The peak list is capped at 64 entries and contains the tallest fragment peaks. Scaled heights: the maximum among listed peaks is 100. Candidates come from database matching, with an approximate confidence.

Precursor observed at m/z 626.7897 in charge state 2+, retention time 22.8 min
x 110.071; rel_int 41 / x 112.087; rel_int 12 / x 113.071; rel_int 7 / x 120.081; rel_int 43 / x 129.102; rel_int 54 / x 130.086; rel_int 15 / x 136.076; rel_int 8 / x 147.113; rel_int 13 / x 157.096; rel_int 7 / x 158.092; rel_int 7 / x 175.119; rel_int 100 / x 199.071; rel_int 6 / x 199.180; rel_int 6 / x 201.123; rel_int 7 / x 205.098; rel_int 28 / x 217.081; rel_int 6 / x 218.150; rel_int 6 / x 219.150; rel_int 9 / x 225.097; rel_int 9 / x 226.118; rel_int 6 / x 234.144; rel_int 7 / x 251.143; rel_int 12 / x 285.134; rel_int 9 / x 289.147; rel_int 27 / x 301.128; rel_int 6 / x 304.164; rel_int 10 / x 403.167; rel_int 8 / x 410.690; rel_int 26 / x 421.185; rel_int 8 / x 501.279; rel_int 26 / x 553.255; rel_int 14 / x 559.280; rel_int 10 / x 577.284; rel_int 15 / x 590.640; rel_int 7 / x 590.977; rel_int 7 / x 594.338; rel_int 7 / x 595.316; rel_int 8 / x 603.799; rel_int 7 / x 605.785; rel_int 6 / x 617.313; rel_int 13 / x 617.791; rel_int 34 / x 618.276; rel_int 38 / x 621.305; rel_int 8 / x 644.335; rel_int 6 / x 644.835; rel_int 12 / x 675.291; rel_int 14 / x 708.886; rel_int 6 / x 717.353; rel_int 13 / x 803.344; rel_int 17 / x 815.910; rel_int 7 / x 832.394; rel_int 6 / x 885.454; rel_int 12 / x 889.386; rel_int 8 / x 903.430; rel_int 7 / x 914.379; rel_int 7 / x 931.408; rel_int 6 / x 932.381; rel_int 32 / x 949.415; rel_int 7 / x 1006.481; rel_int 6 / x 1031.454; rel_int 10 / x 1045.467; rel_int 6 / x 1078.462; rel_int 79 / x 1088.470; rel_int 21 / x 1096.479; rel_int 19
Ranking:
* FGVEQDRMDR 99%
Molecular formula: C51H81N17O18S
Monoisotopic mass: 1251.5666 Da
Backbone bonds with an ion: 7 of 9
Taxon: Mus musculus
Measured neutral mass: 1251.565 Da
Order not shown by the fragments: Q5-D6, M8-D9
Assignments: 112.087: Imm-R-NH3, 120.081: Imm-F, 129.102: int(GV-CO), 157.096: int(GV), 158.092: y1-NH3+, 175.119: y1+, 205.098: b2+, 304.164: b3+, 410.690: y6++, 421.185: y3+, 553.255: y9++, 559.280: y4-H2O+, 577.284: y4+, 617.791: precursor-H2O++, 618.276: precursor-NH3++, 675.291: y5-NH3+, 803.344: y6-NH3+, 832.394: b7+, 931.408: y7-H2O+, 932.381: y7-NH3+, 949.415: y7+, 1031.454: y8-NH3+, 1078.462: b9+, 1088.470: y9-NH3+

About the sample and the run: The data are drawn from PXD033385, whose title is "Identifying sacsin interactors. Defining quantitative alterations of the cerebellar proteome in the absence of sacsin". Species listed for the study: Homo sapiens and Mus musculus. Conditions of this sample: strain: C57BL/6; material: cerebellum; genotype: wild type; extract: whole tissue lysate (8 M urea); method: Orbitrap Exploris 480. Enzyme: trypsin. Method used for fragmentation: HCD.